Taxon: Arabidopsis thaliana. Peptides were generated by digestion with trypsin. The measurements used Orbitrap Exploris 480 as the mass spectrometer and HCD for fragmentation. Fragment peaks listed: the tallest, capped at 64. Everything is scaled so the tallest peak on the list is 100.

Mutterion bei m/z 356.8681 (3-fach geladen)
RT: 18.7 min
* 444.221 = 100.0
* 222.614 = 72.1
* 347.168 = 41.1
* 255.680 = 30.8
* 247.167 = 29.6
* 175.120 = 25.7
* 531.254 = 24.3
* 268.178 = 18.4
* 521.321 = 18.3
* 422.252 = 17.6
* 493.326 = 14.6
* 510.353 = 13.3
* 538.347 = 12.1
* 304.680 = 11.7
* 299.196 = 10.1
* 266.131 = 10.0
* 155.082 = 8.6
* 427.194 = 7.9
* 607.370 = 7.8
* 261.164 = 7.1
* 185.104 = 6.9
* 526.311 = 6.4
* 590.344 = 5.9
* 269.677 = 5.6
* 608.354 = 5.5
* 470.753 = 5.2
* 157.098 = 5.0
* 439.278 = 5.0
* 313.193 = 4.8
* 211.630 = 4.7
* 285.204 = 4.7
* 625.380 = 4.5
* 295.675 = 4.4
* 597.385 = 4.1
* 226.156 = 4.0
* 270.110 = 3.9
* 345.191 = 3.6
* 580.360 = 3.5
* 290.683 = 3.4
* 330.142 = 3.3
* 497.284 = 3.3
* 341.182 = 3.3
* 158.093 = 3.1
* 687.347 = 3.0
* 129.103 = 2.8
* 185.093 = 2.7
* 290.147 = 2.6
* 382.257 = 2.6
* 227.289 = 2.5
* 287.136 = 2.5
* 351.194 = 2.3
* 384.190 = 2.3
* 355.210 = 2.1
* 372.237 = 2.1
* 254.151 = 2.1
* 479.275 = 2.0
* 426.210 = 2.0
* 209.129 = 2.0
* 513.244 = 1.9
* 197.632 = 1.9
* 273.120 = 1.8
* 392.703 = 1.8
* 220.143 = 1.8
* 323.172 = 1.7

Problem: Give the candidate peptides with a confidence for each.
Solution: KRPGVSPGDR (0.99)

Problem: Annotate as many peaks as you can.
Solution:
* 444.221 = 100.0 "y4"
* 222.614 = 72.1 "y4^2"
* 347.168 = 41.1 "y3"
* 255.680 = 30.8 "?"
* 247.167 = 29.6 "?"
* 175.120 = 25.7 "y1"
* 531.254 = 24.3 "y5"
* 268.178 = 18.4 "b2-NH3"
* 521.321 = 18.3 "b5-NH3"
* 422.252 = 17.6 "b4-NH3"
* 493.326 = 14.6 "?"
* 510.353 = 13.3 "a5"
* 538.347 = 12.1 "b5"
* 304.680 = 11.7 "b6-NH3^2"
* 299.196 = 10.1 "?"
* 266.131 = 10.0 "y5^2"
* 155.082 = 8.6 "internal-PG"
* 427.194 = 7.9 "y4-NH3"
* 607.370 = 7.8 "b6-H2O"
* 261.164 = 7.1 "b5-NH3^2"
* 185.104 = 6.9 "?"
* 526.311 = 6.4 "?"
* 590.344 = 5.9 "?"
* 269.677 = 5.6 "b5^2"
* 608.354 = 5.5 "b6-NH3"
* 470.753 = 5.2 "y9^2"
* 157.098 = 5.0 "internal-GV"
* 439.278 = 5.0 "b4"
* 313.193 = 4.8 "b6^2"
* 211.630 = 4.7 "b4-NH3^2"
* 285.204 = 4.7 "b2"
* 625.380 = 4.5 "b6"
* 295.675 = 4.4 "?"
* 597.385 = 4.1 "a6"
* 226.156 = 4.0 "?"
* 270.110 = 3.9 "internal-PGD"
* 345.191 = 3.6 "?"
* 580.360 = 3.5 "?"
* 290.683 = 3.4 "?"
* 330.142 = 3.3 "y3-NH3"
* 497.284 = 3.3 "?"
* 341.182 = 3.3 "internal-PGVS"
* 158.093 = 3.1 "y1-NH3"
* 687.347 = 3.0 "y7"
* 129.103 = 2.8 "internal-GV-CO"
* 185.093 = 2.7 "internal-SP"
* 290.147 = 2.6 "y2"
* 382.257 = 2.6 "b3"
* 227.289 = 2.5 "?"
* 287.136 = 2.5 "?"
* 351.194 = 2.3 "p-NH3^3"
* 384.190 = 2.3 "y8-NH3^2"
* 355.210 = 2.1 "?"
* 372.237 = 2.1 "?"
* 254.151 = 2.1 "internal-PGV"
* 479.275 = 2.0 "?"
* 426.210 = 2.0 "y4-H2O"
* 209.129 = 2.0 "?"
* 513.244 = 1.9 "y5-H2O"
* 197.632 = 1.9 "?"
* 273.120 = 1.8 "y2-NH3"
* 392.703 = 1.8 "y8^2"
* 220.143 = 1.8 "b4^2"
* 323.172 = 1.7 "?"

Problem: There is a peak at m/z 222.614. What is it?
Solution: m/z 222.614: y4^2, the last 4 residues (PGDR), charge 2+.

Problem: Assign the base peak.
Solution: The peak at m/z 444.221 is the ion y4, which here means the last 4 residues (PGDR), charge 1+.

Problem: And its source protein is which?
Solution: Probable rRNA-processing protein EBP2 homolog (EBP2, Q9LUJ5), residues 224 to 233 (other genes whose proteins hold it: 1).

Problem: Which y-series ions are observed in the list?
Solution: y1, y2, y3, y4, y5, y7, y8 and y9.